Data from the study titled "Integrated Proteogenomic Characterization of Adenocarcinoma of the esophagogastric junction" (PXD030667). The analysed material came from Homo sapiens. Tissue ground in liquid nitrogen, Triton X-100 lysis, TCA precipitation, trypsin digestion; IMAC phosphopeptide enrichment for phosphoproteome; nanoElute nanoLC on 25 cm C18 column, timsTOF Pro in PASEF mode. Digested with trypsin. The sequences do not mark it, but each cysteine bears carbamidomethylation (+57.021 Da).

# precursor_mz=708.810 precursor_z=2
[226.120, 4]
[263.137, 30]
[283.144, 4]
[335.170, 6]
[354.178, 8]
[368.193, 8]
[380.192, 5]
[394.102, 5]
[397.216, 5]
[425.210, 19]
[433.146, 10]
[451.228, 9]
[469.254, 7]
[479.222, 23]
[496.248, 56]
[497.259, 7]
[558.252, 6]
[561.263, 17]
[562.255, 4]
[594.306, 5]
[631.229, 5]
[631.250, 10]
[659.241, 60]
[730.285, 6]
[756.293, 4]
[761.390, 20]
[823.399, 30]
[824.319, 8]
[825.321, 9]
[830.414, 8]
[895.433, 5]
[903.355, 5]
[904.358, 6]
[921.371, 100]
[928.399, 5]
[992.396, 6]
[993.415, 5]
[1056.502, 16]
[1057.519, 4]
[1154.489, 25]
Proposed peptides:
1) GPQAAAPPAS[Phospho]PEPF (very high, 99%)
Molecular formula: C61H90N15O22P
Bond coverage: 8 of 13
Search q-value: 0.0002
Specificity: one end was not made by the enzyme
Residues the ladder does not order: G1-Q3, P8-A9, P11-E12, P13-F14
Identified fragments: 263.137 (y2), 283.144 (b3), 354.178 (b4), 368.193 (internal-PQAA), 394.102 (internal-S[Phospho]PE), 397.216 (a5), 425.210 (b5), 433.146 (internal-PPAS[Phospho]), 479.222 (b6-NH3), 496.248 (b6), 558.252 (y5-H3PO4), 659.241 (internal-PPAS[Phospho]PE), 761.390 (b9), 823.399 (y8-H3PO4), 824.319 (y7), 830.414 (b10-H3PO4), 903.355 (y8-H2O), 904.358 (y8-H2O 13C), 921.371 (y8), 928.399 (b10), 992.396 (y9), 1056.502 (b12-H3PO4), 1154.489 (b12)